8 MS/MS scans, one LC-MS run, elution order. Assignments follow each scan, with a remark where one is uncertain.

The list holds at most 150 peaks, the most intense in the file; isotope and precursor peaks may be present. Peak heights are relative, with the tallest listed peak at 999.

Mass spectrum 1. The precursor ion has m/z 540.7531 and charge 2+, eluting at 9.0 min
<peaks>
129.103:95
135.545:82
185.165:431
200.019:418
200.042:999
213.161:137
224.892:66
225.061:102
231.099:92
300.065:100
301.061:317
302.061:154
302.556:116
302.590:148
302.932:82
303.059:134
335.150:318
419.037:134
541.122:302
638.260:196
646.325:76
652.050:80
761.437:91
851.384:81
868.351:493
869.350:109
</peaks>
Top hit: IVTESTDC(+57.02)R (0.65); or other (0.35)
Annotation: y2 +C(+57.02)R at 335.150, y5 +STD at 638.260, y7 +TE at 868.351, b2 +IV at 213.161, a2 at 185.165, y7 M+1 at 869.350

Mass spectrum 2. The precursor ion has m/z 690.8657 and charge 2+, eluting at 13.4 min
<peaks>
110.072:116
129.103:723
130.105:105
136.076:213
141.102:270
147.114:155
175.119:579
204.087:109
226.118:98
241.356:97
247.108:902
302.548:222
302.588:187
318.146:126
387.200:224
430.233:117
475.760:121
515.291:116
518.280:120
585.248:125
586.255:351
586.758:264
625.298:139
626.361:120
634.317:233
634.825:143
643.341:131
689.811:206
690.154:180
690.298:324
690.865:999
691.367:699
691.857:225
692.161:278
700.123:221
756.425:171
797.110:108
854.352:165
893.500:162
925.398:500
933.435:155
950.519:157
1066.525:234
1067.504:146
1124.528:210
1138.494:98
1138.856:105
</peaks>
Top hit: ISTEGHIQKPDR (0.99)
PTMs: none
Annotation: y1 +R at 175.119, y3 +PD at 387.200, y4 +K at 515.291, y5 +Q at 643.341, y6 +I at 756.425, y7 +H at 893.500, y8 +G at 950.519, y8 2+ at 475.760, y11 2+ +STE at 634.317, b6 at 625.298, prec 2+ at 690.865, imm H at 110.072, prec 2+ M+1 at 691.367

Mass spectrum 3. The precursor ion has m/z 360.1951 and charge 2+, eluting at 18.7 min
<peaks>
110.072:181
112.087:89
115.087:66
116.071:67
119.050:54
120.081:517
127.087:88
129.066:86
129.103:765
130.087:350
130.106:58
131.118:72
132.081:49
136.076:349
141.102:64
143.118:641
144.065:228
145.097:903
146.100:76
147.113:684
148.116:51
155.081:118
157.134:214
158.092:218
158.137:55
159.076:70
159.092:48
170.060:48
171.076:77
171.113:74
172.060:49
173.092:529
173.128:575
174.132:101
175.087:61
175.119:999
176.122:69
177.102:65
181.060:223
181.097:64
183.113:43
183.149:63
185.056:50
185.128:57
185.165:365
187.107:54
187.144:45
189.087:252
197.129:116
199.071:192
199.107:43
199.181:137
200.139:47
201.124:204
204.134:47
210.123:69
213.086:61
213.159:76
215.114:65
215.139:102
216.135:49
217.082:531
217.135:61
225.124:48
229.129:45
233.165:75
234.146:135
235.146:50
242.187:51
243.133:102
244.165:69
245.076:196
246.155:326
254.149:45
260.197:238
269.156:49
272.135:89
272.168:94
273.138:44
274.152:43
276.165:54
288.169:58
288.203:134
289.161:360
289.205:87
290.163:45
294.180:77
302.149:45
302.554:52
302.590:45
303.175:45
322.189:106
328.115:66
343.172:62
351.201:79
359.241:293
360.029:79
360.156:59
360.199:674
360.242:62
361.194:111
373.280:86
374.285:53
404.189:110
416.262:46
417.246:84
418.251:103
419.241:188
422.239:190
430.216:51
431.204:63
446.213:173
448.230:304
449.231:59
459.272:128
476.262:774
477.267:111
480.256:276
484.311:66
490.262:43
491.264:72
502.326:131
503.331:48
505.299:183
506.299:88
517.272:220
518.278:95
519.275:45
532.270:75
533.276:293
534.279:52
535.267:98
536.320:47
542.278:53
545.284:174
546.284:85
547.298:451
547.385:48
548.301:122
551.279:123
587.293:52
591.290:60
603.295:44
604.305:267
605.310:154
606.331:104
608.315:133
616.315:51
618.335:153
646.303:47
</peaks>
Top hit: TAAMVAR (0.55); or other (0.45)
Annotation: y1 +R at 175.119, y2 +A at 246.155, y4 +MV at 476.262, y5 +A at 547.298, y5 2+ at 274.152, y6 +A at 618.335, b2 +TA at 173.092, b6 at 545.284, y1-NH3 at 158.092, y2-NH3 at 229.129, b2-H2O at 155.081, a2 at 145.097, a3 at 216.135, prec 2+ at 360.199, imm R-NH3 at 112.087, a2 M+1 at 146.100, y1 M+1 at 176.122, y4 M+1 at 477.267, b6 M+1 at 546.284, y5 M+1 at 548.301

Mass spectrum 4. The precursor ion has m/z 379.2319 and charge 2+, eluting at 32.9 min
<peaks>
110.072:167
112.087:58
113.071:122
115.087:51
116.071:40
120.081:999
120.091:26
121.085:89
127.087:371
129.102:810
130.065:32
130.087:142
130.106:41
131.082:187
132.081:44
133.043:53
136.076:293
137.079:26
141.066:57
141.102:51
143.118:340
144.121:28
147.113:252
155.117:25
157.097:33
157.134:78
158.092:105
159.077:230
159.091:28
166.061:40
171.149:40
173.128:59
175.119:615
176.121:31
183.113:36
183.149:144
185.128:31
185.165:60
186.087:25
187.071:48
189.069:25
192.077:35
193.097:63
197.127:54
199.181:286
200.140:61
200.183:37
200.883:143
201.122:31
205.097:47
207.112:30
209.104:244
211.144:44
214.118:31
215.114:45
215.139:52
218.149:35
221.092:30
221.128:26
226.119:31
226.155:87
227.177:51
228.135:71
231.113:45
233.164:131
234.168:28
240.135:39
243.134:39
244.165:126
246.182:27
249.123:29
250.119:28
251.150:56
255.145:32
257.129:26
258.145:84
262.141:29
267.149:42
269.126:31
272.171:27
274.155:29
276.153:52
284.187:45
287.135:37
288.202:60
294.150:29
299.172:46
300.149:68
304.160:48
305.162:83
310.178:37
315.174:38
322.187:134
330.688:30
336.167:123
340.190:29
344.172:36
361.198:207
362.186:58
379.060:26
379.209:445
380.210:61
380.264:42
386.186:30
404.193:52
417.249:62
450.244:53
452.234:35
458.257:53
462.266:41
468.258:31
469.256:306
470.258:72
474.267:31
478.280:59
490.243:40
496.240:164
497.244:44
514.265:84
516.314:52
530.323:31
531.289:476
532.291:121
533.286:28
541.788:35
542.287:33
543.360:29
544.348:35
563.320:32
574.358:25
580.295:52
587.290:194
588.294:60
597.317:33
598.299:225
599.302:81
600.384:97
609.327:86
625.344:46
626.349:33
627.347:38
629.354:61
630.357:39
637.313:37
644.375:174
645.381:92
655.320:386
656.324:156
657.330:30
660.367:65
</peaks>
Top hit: LLGGEIR (0.70); or other (0.30)
Annotation: y1 +R at 175.119, y2 +I at 288.202, y3 +E at 417.249, y4 +G at 474.267, y5 +G at 531.289, y6 +L at 644.375, b2 +LL at 227.177, y1-NH3 at 158.092, y5-NH3 at 514.265, y6-NH3 at 627.347, a2 at 199.181, imm R-NH3 at 112.087, y1 M+1 at 176.121, a2 M+1 at 200.183, y5 M+1 at 532.291, y6 M+1 at 645.381

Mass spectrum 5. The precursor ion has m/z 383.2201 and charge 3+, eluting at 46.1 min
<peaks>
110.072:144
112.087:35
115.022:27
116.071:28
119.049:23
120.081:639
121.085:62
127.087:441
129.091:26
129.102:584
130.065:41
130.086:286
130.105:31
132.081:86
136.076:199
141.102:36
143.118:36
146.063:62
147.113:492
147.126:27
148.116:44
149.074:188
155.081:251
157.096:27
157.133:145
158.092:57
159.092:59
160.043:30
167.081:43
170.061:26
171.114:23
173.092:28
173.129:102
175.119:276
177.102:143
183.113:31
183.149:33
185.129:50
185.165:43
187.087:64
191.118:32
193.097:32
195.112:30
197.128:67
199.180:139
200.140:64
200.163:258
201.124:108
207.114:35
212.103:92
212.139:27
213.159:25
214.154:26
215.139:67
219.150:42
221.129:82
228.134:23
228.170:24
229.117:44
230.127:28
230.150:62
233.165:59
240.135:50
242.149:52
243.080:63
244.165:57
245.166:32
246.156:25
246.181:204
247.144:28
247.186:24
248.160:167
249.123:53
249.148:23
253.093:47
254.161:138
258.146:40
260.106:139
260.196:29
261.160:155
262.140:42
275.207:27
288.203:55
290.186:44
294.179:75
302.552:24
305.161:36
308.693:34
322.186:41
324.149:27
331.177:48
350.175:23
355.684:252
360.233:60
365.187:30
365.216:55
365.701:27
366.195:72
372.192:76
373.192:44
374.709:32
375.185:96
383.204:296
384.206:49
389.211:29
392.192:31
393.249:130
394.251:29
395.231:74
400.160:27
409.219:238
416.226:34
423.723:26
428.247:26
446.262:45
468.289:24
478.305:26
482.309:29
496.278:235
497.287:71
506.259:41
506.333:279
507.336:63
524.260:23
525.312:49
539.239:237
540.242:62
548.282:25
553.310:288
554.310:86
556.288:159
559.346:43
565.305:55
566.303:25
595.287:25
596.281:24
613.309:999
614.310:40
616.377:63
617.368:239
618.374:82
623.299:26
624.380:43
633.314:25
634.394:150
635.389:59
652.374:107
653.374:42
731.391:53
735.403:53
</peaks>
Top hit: RPELGVTFTK (0.90)
PTMs: none
Annotation: y1 +K at 147.113, y2 +T at 248.160, y3 +F at 395.231, b2 +RP at 254.161, b5 +ELG at 553.310, b6 +V at 652.374, y1-H2O at 129.102, y1-NH3 at 130.086, y2-H2O at 230.150, y2-NH3 2+ at 116.071, b4-NH3 2+ at 240.135, a5 at 525.312, a6 at 624.380, int(GVT) at 258.146, int(PELGV) at 496.278, imm R-NH3 at 112.087, imm F at 120.081, imm F M+1 at 121.085, y1-H2O M+1 at 130.105, y1 M+1 at 148.116, b5 M+1 at 554.310, b6 M+1 at 653.374
Further peaks fit a co-eluting peptide: GPGFSFR, charge 2, m/z 384.20; its peaks: b2 at 155.081, y1 at 175.119, b3 at 212.103, y2 at 322.186, y3 at 409.219, y4 at 556.288, y5 at 613.309

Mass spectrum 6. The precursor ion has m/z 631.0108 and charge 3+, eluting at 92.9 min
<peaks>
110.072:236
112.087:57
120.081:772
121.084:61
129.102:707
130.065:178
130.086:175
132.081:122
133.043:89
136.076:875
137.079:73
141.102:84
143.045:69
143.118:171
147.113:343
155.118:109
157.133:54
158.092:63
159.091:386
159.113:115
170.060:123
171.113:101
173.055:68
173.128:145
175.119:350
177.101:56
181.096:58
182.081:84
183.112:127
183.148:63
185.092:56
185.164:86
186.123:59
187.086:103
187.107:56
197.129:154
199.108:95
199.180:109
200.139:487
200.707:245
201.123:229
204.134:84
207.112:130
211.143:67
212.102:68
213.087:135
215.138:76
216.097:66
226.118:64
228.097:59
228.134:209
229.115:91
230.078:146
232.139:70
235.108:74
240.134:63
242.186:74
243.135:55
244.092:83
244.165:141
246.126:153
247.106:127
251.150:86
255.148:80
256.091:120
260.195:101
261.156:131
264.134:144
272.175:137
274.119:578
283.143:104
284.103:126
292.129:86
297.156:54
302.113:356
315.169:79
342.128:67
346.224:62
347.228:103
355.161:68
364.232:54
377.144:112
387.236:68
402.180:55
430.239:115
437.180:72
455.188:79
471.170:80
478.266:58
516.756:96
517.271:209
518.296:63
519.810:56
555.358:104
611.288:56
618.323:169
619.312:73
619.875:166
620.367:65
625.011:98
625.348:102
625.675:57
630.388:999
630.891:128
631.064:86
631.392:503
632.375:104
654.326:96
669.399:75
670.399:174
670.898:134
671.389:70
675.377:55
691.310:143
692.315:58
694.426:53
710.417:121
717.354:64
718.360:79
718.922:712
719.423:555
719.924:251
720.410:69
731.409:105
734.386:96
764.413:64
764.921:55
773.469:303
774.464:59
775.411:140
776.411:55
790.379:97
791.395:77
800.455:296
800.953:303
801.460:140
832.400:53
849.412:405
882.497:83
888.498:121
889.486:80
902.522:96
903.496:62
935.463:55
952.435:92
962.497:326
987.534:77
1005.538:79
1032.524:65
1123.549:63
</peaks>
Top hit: not identified

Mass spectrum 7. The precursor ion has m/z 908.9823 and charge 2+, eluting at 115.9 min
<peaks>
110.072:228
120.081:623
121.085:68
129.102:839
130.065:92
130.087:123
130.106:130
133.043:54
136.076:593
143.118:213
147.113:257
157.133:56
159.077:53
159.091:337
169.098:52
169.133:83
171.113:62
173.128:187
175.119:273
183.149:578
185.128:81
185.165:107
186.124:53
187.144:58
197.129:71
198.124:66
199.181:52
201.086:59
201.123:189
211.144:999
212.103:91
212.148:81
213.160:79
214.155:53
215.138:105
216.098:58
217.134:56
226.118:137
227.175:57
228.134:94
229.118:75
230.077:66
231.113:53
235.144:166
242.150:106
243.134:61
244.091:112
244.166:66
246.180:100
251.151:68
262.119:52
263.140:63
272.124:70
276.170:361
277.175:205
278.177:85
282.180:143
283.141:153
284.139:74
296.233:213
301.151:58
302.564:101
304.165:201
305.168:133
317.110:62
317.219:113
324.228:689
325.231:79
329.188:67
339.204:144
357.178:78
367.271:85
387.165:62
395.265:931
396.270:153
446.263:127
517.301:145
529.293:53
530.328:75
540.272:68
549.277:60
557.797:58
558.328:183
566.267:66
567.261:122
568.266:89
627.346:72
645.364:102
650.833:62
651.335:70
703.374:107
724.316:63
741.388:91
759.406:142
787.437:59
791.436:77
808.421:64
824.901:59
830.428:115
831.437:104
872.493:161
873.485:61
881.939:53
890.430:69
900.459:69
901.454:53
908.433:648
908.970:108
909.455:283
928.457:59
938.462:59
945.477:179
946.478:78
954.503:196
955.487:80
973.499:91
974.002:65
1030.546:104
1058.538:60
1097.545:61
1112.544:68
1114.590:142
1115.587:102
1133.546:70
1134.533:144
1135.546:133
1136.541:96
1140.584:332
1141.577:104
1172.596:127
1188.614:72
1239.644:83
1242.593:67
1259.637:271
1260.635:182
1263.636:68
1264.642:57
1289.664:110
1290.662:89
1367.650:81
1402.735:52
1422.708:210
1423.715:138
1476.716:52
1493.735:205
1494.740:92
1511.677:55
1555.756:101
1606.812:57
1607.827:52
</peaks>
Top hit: not identified

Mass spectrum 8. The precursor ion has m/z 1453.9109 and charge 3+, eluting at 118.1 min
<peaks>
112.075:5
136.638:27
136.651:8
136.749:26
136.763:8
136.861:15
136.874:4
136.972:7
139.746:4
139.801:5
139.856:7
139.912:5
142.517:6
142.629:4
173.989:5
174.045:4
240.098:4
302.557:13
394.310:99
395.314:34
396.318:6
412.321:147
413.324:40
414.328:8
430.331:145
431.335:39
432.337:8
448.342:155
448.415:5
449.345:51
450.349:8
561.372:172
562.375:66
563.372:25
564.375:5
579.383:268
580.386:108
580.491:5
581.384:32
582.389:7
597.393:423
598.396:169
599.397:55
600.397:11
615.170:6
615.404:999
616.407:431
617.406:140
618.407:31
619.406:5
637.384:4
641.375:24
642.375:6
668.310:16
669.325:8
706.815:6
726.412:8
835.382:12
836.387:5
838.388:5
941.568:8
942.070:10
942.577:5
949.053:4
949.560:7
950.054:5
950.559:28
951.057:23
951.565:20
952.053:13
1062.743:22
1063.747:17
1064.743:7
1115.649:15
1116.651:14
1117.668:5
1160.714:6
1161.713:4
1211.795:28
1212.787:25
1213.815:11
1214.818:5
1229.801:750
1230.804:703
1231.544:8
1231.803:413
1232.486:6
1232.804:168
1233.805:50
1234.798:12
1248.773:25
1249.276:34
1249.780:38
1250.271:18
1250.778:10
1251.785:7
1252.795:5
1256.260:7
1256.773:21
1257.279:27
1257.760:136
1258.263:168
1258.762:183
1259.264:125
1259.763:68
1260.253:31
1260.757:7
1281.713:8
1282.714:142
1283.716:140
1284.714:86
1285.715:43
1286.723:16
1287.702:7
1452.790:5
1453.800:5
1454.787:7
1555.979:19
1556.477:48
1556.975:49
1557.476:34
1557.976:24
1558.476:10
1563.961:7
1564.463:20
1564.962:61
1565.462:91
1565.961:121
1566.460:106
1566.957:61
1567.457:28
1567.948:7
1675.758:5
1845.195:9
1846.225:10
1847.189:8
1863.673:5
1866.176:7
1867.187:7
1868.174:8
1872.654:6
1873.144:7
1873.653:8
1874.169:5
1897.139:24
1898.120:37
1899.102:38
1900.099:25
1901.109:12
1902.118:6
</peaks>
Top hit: no reliable match

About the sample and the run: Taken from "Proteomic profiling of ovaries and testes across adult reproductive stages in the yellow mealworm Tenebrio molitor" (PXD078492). Sample: Tenebrio molitor. Recorded for this sample: material: ovary; time: 1 days post-eclosion. The proteins were cleaved with trypsin. Data were collected with HCD fragmentation on Q Exactive HF.